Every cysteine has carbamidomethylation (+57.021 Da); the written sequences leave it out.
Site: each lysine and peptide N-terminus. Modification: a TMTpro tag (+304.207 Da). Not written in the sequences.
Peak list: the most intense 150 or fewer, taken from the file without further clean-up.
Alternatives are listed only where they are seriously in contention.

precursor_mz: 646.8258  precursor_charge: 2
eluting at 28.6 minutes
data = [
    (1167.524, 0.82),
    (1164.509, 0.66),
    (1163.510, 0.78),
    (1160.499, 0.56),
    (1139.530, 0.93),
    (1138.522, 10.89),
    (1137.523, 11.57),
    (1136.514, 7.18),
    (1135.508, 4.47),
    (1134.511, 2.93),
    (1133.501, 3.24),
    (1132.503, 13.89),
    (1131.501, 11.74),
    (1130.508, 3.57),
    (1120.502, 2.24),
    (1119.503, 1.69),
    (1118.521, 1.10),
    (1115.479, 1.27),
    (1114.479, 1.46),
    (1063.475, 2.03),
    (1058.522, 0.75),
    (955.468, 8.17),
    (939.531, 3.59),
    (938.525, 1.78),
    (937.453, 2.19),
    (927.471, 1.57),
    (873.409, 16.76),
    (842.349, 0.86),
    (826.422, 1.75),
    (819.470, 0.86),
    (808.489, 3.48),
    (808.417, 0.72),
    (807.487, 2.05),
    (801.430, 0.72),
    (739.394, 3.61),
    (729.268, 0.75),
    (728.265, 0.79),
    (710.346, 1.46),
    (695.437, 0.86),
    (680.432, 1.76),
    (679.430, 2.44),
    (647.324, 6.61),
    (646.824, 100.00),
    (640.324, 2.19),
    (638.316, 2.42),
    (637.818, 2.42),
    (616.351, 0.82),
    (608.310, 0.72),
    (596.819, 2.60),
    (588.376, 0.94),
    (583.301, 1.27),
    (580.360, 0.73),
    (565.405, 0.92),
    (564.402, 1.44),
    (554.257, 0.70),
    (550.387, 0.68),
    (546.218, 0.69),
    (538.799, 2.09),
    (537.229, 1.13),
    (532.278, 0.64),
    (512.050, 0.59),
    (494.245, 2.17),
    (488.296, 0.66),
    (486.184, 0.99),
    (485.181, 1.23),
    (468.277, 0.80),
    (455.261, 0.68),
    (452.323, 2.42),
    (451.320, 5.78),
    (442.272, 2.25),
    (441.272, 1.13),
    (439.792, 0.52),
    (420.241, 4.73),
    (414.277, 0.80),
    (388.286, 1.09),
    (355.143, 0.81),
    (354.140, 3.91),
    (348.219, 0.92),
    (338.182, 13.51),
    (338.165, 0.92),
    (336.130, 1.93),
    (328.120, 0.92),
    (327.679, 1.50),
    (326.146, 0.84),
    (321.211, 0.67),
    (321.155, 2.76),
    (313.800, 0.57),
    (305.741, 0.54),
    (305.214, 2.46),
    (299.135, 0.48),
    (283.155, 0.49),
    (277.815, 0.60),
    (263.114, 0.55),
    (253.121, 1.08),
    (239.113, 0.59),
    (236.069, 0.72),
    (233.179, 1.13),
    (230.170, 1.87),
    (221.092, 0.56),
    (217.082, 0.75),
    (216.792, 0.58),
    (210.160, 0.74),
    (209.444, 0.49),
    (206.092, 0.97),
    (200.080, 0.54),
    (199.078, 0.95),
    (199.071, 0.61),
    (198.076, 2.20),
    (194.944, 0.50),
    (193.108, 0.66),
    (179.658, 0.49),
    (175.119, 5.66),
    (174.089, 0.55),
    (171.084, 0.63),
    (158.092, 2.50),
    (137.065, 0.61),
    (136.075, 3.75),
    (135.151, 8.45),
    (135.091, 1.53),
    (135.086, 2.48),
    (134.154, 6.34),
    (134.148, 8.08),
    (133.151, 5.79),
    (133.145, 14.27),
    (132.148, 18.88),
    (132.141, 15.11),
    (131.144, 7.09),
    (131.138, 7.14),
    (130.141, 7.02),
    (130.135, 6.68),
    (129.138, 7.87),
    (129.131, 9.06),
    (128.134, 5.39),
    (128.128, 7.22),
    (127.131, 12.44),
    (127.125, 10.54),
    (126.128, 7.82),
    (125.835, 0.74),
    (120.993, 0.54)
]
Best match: DYGVSEYR
Confidence in the match: 99%
PTMs: only the fixed ones; Chemical formula: C51[13C]7H86N12[15N]2O19; Error: +0.1 ppm; Organism: Mus musculus; Neutral mass: 1291.637 Da
Marked peaks:
- precursor(2+), 646.824
- reporter, 132.148
- y7, 873.409
- reporter, 132.141
- reporter, 133.145
- y2, 338.182
- reporter, 127.131
- reporter, 127.125
- reporter, 129.131
- reporter, 135.151
- b6, 955.468
- reporter, 134.148
- reporter, 129.138
- reporter, 126.128
- reporter, 128.128
- reporter, 131.138
- reporter, 131.144
- reporter, 130.141
- reporter, 130.135
- precursor(2+) 13C, 647.324
- reporter, 134.154
- reporter, 133.151
- y1, 175.119
- reporter, 128.134
- b1, 420.241
- Y immonium, 136.075
- b4, 739.394
- y2-17, 321.155
- y1-17, 158.092
- cleaved tag, 305.214
- precursor-18(2+), 637.818
- precursor-17(2+), 638.316
- b3, 640.324
- b6-18, 937.453
- b5, 826.422
- a6, 927.471
- y6, 710.346
- b2, 583.301
- y4-17, 537.229
- b7, 1118.521
- b5-18, 808.417
- y4, 554.257

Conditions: This sample is of Mus musculus origin. Conditions of this sample: extract: streptavidin-enriched biotinylated proteins; fraction: fraction 2. The digest was prepared with trypsin. The fragmentation method was HCD.